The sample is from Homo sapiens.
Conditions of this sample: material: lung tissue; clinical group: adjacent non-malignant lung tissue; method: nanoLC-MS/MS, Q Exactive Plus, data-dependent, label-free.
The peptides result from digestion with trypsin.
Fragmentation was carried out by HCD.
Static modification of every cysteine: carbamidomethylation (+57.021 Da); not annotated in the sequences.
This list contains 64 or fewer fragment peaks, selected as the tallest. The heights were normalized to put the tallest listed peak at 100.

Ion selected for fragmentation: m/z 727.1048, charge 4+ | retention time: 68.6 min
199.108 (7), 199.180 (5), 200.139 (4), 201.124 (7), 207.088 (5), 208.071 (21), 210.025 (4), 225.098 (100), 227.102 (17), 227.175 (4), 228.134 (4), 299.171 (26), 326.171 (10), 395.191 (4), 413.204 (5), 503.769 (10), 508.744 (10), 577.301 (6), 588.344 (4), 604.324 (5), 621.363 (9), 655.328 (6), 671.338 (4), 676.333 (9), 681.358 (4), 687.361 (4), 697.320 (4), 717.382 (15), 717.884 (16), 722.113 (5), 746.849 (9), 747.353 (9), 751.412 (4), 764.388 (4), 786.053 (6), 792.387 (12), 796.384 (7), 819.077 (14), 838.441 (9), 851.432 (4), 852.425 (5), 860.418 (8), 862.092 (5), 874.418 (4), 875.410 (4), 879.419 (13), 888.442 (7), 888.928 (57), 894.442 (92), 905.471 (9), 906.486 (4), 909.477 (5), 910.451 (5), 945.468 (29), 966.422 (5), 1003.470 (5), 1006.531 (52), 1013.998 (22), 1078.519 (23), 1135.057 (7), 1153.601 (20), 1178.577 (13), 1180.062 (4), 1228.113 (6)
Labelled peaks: {"604.324": "y5", "697.320": "y11++", "746.849": "y12++", "796.384": "y13++", "860.418": "y14++", "888.928": "y15++", "945.468": "y16++", "1013.998": "y17++", "676.333": "y17+++", "1078.519": "y18++", "1135.057": "y19++", "1178.577": "y20++", "786.053": "y20+++", "1228.113": "y21++", "819.077": "y21+++", "862.092": "y22+++", "894.442": "y23+++", "225.098": "b2", "879.419": "b8", "508.744": "b9++", "1180.062": "b21++", "207.088": "b2-H2O", "199.108": "internal PE-CO", "200.139": "internal QV-CO", "201.124": "internal SI", "227.102": "internal PE", "228.134": "internal QV", "299.171": "internal LGQ", "326.171": "internal PEV", "413.204": "internal PEVS", "655.328": "internal PEVSIE", "747.353": "y12++ 13C"}
Suggested sequence: SHPEVSIEHLGQVVQCSREEGLVCR
Match probability: 0.99
PTMs: only the fixed ones; Intensity explained: 66%; From protein: Mucin-5AC (MUC5AC, P98088); Organism: Homo sapiens; Observed mass: 2904.390 Da; Residues the ladder does not order: S1-H2, Q15-E20, L22-R25